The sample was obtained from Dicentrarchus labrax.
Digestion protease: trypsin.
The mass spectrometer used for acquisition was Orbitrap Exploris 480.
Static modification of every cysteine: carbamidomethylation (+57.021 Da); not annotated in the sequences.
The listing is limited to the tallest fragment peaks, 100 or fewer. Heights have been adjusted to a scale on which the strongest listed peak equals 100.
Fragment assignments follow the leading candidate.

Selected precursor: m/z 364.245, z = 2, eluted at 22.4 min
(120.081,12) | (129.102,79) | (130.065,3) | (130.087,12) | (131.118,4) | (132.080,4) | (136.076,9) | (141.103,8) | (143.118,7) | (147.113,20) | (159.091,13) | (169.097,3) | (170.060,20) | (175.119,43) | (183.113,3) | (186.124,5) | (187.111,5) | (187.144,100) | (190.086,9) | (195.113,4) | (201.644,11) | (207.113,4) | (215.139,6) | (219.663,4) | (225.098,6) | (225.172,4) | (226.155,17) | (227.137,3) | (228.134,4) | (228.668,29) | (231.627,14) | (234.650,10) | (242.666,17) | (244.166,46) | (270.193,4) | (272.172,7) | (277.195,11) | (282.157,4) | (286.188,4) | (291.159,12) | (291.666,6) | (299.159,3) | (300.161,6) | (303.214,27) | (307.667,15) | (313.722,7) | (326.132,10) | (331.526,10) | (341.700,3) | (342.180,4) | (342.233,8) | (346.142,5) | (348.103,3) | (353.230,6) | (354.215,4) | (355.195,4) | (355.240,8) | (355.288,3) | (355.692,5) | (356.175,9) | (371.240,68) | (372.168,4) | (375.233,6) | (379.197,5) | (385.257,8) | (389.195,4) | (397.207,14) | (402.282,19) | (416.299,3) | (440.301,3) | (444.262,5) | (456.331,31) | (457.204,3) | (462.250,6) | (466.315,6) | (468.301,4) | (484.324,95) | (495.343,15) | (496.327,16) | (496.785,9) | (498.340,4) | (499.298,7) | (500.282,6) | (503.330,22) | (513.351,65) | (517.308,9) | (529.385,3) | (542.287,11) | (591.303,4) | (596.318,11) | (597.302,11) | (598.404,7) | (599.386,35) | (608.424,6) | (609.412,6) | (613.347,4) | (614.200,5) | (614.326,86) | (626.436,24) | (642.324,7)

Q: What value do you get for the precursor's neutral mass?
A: From (m/z − 1.00728) × 2 we get 726.475 Da.

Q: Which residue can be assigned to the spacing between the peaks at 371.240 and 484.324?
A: Peak-to-peak difference 113.084; matches leucine or isoleucine (L/I), residue mass 113.084.

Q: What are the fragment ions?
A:
- 147.113: y1
- 244.166: y2
- 599.386: y6
- 186.124: b2
- 371.240: b4
- 484.324: b5
- 242.666: b5²⁺
- 129.102: y1-H2O
- 130.087: y1-NH3
- 226.155: y2-H2O
- 227.137: y2-NH3
- 169.097: b2-NH3
- 353.230: b4-H2O
- 354.215: b4-NH3
- 466.315: b5-H2O
- 456.331: a5
- 355.240: parent-H2O²⁺

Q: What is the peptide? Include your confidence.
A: KGKGLPK (confidence 98%)